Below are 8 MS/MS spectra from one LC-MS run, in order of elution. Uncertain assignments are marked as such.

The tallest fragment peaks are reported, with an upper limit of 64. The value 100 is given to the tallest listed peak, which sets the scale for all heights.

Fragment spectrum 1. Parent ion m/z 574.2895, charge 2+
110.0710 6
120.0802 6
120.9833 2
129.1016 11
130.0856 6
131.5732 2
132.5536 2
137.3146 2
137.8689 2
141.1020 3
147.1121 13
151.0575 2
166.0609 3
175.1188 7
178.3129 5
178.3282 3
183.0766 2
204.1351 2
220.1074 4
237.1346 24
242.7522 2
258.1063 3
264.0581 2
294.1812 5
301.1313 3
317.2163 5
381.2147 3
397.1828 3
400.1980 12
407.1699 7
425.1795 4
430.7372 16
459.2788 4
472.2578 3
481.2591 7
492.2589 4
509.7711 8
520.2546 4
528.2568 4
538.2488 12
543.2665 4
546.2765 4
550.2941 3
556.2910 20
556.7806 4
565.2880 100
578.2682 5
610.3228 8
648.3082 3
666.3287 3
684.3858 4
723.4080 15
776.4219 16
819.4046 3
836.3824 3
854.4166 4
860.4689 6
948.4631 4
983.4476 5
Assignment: EGTHIQTSFK, 0.99
PTMs: none
Error: -2.2 ppm
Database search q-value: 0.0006
Annotated peaks: 110.0710 [immonium H] | 120.0802 [immonium F] | 129.1016 [y1-H2O] | 130.0856 [y1-NH3] | 147.1121 [y1] | 294.1812 [y2] | 381.2147 [y3] | 397.1828 [a4] | 407.1699 [b4-H2O] | 425.1795 [b4] | 430.7372 [y7²⁺] | 472.2578 [y8-H2O²⁺] | 481.2591 [y8²⁺] | 509.7711 [y9²⁺] | 520.2546 [b5-H2O] | 565.2880 [precursor-H2O²⁺] | 610.3228 [y5] | 648.3082 [b6-H2O] | 666.3287 [b6] | 723.4080 [y6] | 836.3824 [b8-H2O] | 854.4166 [b8] | 860.4689 [y7]

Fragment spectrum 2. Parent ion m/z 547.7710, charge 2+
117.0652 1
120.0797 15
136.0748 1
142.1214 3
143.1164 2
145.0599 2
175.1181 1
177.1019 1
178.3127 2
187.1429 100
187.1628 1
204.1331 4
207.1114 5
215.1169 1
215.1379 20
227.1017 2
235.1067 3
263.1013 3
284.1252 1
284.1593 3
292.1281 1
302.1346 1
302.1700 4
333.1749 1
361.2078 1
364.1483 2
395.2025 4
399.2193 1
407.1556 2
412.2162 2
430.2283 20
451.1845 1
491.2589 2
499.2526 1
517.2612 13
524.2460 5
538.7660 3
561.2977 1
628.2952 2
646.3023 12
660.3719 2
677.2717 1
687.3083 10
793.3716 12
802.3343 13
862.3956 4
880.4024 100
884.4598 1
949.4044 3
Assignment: TISFESPEGK, 0.99
PTMs: none
Error: -1.6 ppm
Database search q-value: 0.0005
Annotated peaks: 120.0797 [immonium F] | 187.1429 [a2] | 204.1331 [y2] | 207.1114 [internal-SF-CO] | 215.1379 [b2] | 227.1017 [internal-PE] | 235.1067 [internal-SF] | 284.1252 [internal-PEG] | 284.1593 [b3-H2O] | 302.1700 [b3] | 333.1749 [y3] | 364.1483 [internal-SFE] | 412.2162 [y4-H2O] | 430.2283 [y4] | 451.1845 [internal-SFES] | 499.2526 [y5-H2O] | 517.2612 [y5] | 538.7660 [precursor-H2O²⁺] | 628.2952 [y6-H2O] | 646.3023 [y6] | 793.3716 [y7] | 862.3956 [y8-H2O] | 880.4024 [y8]

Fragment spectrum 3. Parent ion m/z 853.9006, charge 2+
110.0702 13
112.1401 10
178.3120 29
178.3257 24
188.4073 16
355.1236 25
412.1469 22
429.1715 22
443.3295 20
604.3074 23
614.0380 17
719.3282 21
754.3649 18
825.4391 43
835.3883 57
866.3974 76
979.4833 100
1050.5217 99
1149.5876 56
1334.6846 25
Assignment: ENEGQVAIFDANNGTK, 0.90
PTMs: none
Error: -2.4 ppm
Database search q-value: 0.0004
Annotated peaks: 355.1236 [b3-H2O] | 412.1469 [b4-H2O] | 429.1715 [internal-NEGQ] | 604.3074 [y6] | 719.3282 [y7] | 866.3974 [y8] | 979.4833 [y9] | 1050.5217 [y10] | 1149.5876 [y11] | 1334.6846 [y13]

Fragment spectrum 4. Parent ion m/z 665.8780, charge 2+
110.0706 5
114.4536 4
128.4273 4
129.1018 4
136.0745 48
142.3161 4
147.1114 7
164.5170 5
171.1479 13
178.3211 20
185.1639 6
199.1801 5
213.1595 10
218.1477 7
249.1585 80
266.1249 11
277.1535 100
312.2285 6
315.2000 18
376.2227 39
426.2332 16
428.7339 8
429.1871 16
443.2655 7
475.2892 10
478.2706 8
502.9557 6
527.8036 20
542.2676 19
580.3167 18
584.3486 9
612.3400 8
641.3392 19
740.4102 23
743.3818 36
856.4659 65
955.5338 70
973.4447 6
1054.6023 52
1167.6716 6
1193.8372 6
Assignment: YLVVLYHQPAK, 0.99
PTMs: none
Error: -2.3 ppm
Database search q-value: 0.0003
Annotated peaks: 110.0706 [immonium H] | 129.1018 [y1-H2O] | 136.0745 [immonium Y] | 147.1114 [y1] | 185.1639 [internal-LV-CO] | 213.1595 [internal-LV] | 218.1477 [y2] | 249.1585 [a2] | 266.1249 [internal-HQ] | 277.1535 [b2] | 312.2285 [internal-LVV] | 315.2000 [y3] | 376.2227 [b3] | 426.2332 [y4-NH3] | 428.7339 [y7²⁺] | 429.1871 [internal-YHQ] | 443.2655 [y4] | 475.2892 [b4] | 478.2706 [y8²⁺] | 527.8036 [y9²⁺] | 542.2676 [internal-LYHQ] | 580.3167 [y5] | 584.3486 [y10²⁺] | 743.3818 [y6] | 856.4659 [y7] | 955.5338 [y8] | 1054.6023 [y9] | 1167.6716 [y10]

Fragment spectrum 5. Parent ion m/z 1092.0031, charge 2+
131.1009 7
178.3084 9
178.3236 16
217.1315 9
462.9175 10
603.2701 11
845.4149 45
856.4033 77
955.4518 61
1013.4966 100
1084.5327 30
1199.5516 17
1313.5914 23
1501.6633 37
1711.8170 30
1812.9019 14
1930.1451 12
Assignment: DGTPTPLGMNDAPAPASEAGSAR, 0.90
PTMs: none
Error: -2.0 ppm
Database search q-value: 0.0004
Annotated peaks: 845.4149 [y9] | 856.4033 [y18²⁺] | 955.4518 [y20²⁺] | 1013.4966 [y11] | 1084.5327 [y12] | 1199.5516 [y13] | 1313.5914 [y14] | 1501.6633 [y16]

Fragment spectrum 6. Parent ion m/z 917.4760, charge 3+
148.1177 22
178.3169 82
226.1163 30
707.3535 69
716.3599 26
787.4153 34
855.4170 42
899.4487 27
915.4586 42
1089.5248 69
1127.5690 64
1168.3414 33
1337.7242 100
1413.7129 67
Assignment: RGSGSGAASPIVSPLPQVSSGAAAAGEAAAR, 0.60; other, 0.40
Annotated peaks: 226.1163 [internal-PQ] | 707.3535 [y16²⁺] | 716.3599 [y8] | 787.4153 [y9] | 915.4586 [y11] | 1089.5248 [y13] | 1127.5690 [b13] | 1337.7242 [b15] | 1413.7129 [y16]

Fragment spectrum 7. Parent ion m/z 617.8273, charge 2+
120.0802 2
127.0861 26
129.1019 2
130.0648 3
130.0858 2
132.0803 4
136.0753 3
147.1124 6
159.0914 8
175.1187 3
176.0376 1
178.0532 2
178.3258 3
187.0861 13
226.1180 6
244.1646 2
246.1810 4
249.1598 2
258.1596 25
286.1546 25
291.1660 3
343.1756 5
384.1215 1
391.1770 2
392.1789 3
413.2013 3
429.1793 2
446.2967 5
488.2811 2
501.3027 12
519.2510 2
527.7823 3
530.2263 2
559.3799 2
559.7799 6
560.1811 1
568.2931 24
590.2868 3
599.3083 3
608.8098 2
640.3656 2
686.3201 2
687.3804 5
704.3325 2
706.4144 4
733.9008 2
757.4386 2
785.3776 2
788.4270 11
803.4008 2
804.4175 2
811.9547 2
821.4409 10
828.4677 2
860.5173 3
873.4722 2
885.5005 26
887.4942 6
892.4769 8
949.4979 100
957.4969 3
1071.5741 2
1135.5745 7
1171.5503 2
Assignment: VWGADM[+15.9949]LSIVK, 0.99
PTMs: oxidation on M6
Error: -2.2 ppm
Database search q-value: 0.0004
Annotated peaks: 129.1019 [y1-H2O] | 130.0858 [y1-NH3] | 147.1124 [y1] | 159.0914 [immonium W] | 246.1810 [y2] | 258.1596 [a2] | 286.1546 [b2] | 343.1756 [b3] | 446.2967 [y4] | 559.3799 [y5] | 559.7799 [y10-NH3²⁺] | 568.2931 [y10²⁺] | 706.4144 [y6] | 757.4386 [y7-CH4SO] | 804.4175 [y7-NH3] | 821.4409 [y7] | 885.5005 [y9-CH4SO] | 892.4769 [y8] | 949.4979 [y9] | 1071.5741 [y10-CH4SO] | 1135.5745 [y10]

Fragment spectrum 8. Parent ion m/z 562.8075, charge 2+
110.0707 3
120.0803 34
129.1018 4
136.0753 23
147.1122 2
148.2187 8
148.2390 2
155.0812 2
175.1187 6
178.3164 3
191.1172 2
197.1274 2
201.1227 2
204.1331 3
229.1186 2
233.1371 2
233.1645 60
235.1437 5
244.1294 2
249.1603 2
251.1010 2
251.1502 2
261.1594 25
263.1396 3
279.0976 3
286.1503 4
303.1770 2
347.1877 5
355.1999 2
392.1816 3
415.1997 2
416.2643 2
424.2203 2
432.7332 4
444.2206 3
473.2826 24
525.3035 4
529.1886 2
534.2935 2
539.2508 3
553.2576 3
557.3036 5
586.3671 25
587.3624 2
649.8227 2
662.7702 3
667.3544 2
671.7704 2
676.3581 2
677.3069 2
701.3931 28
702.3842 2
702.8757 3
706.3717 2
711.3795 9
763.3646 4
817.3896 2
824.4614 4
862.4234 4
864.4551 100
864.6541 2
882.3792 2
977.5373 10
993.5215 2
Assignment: FLYDLGLQR, 0.99
PTMs: none
Error: -1.9 ppm
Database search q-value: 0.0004
Annotated peaks: 120.0803 [immonium F] | 136.0753 [immonium Y] | 175.1187 [y1] | 201.1227 [internal-DL-CO] | 229.1186 [internal-DL] | 233.1645 [a2] | 251.1010 [internal-YD-CO] | 261.1594 [b2] | 279.0976 [internal-YD] | 286.1503 [y2-NH3] | 303.1770 [y2] | 392.1816 [internal-LYD] | 416.2643 [y3] | 424.2203 [b3] | 432.7332 [y7²⁺] | 473.2826 [y4] | 539.2508 [b4] | 586.3671 [y5] | 701.3931 [y6] | 864.4551 [y7] | 977.5373 [y8]

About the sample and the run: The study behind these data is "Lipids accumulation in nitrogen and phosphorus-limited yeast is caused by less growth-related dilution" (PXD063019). The study's record names Yarrowia lipolytica and Rhodotorula toruloides. Experimental condition: strain: IFO0880; material: cells; method: label-free data-dependent acquisition, Orbitrap Fusion Lumos. Proteolytic enzyme: trypsin. Spectra were acquired by HCD fragmentation.